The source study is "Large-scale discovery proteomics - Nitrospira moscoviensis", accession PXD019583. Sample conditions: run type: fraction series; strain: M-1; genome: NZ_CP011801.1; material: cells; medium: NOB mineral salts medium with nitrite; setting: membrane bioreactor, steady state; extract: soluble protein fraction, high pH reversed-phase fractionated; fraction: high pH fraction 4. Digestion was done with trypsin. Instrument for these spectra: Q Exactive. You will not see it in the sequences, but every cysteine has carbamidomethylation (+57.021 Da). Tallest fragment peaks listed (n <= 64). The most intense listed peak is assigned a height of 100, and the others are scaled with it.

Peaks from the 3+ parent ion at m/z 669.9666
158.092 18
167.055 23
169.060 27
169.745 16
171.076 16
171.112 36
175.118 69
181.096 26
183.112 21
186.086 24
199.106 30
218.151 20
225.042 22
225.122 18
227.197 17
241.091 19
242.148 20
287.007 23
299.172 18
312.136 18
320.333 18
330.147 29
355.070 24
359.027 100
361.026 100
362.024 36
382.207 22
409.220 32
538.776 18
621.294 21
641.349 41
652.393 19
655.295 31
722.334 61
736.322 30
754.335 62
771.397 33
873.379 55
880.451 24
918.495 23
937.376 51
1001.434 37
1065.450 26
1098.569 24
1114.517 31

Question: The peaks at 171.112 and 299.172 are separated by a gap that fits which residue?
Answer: Gap of 128.060 observed, consistent with residue mass 128.059 for glutamine (Q).

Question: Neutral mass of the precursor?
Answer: First m/z − 1.00728, then × 3: 2006.878 Da.

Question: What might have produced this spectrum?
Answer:
1) LGQSDPTMLQHDM(ox)EAYR: almost certain

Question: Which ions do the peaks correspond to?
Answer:
| m/z | ion |
|---|---|
| 175.12 | y1 |
| 754.34 | y12(2+) |
| 722.33 | y12-CH4SO(2+) |
| 873.38 | y7-CH4SO |
| 937.38 | y7 |
| 171.11 | b2 |
| 409.22 | y3 |
| 655.30 | y10(2+) |
| 736.32 | y6-CH4SO |
| 330.15 | int(PTM) |
| 1065.45 | y8 |
| 621.29 | y5-CH4SO |
| 312.14 | int(PTM-H2O) |
| 158.09 | y1-NH3 |
| 299.17 | b3 |